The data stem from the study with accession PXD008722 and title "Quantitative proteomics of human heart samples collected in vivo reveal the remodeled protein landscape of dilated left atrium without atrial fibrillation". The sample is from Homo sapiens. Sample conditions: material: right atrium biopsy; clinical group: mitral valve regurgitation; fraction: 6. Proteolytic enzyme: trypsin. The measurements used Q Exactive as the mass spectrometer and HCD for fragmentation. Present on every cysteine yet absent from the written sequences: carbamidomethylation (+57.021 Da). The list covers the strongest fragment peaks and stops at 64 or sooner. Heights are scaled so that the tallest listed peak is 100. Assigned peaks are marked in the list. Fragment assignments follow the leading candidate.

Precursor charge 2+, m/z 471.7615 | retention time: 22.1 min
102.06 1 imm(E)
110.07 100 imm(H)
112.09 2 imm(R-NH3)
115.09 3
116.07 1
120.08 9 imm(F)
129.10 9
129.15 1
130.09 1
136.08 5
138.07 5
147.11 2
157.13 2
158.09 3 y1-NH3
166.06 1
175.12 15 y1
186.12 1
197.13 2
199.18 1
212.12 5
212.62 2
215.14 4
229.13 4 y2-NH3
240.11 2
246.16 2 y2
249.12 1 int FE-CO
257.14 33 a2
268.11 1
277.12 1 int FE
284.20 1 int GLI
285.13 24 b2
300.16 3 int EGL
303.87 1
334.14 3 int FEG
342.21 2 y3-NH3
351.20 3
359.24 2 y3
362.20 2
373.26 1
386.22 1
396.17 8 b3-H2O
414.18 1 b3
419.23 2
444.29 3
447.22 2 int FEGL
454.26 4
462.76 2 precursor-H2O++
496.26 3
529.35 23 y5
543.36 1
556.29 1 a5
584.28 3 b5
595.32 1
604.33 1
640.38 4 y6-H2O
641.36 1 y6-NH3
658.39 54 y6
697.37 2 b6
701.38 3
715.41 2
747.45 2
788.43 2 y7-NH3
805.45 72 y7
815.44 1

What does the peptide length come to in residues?
It contains 8 residues.

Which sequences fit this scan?
HFEGLIAR
Estimated confidence: very high, 99%

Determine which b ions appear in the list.
b2, b3, b5 and b6.

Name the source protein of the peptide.
Exocyst complex component 1 (EXOC1, Q9NV70), residues 860 to 867.

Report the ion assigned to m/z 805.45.
Peak at m/z 805.45, assigned y7: the last 7 residues (FEGLIAR), charge 1+.